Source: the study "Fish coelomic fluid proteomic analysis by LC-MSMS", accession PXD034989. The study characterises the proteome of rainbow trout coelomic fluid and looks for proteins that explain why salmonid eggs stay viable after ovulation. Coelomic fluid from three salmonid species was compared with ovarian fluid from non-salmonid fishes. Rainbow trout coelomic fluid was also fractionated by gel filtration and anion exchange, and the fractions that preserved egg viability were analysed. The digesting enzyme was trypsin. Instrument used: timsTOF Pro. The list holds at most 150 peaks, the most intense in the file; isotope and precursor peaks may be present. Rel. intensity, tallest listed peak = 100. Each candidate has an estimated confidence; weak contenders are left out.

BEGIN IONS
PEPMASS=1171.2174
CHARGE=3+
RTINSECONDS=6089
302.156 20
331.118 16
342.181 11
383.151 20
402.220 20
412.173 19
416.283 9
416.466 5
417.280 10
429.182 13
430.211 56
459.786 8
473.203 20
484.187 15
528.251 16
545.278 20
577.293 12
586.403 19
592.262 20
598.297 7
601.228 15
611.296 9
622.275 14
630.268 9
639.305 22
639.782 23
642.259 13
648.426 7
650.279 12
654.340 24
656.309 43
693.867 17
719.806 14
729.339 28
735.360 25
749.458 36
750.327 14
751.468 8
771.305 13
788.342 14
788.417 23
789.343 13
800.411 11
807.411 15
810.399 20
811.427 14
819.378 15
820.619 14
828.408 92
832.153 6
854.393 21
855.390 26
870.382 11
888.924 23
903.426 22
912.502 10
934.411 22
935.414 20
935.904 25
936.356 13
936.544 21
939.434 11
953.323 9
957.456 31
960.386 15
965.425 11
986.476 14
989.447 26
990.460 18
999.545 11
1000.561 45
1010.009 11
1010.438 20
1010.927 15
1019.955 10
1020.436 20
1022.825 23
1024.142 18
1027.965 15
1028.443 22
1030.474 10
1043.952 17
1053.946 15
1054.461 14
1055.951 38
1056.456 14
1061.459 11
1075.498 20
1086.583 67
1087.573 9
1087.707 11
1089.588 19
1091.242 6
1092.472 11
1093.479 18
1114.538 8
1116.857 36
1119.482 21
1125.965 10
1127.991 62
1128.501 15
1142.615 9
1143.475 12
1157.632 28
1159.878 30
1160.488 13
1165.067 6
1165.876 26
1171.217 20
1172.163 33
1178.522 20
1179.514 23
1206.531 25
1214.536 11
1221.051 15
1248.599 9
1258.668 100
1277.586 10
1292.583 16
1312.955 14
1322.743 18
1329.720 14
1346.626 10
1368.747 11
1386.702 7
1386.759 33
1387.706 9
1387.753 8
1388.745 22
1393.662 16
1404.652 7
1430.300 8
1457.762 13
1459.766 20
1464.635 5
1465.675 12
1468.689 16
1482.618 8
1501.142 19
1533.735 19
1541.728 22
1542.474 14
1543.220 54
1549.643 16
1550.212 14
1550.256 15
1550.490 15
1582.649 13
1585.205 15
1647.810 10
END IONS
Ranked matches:
* C[Carbamidomethyl]GLVPAMVEQYESELC[Carbamidomethyl]STAGATASSYYAVAVVK 90%
Modified residues: carbamidomethylation on C1 and carbamidomethylation on C16 | Calculated mass: 3510.6357 Da | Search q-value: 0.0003 | From protein: Serotransferrin (tfa, A0A8D0AFZ3)
Identified fragments:
ion	m/z
y4	416.283
y6	586.403
y7	749.458
y8	912.502
y9	999.545
y10	1086.583
y11	1157.632
y12	1258.668
y13	1329.720
y14	1386.702
y14++	693.867
y15	1457.762
y18++	903.426
y29++	1541.728
y31++	1647.810
b4	430.211
b6	598.297
b7	729.339
b8	828.408
b9	957.456
b11	1248.599
b13	1464.635
b8-H2O	810.399
b9-H2O	939.434
a4	402.220
a8	800.411
parent+++	1171.217
int(AMV)	302.156
int(PAMVE)	528.251
int(PAMVEQ)	656.309
y14 iso1	1387.706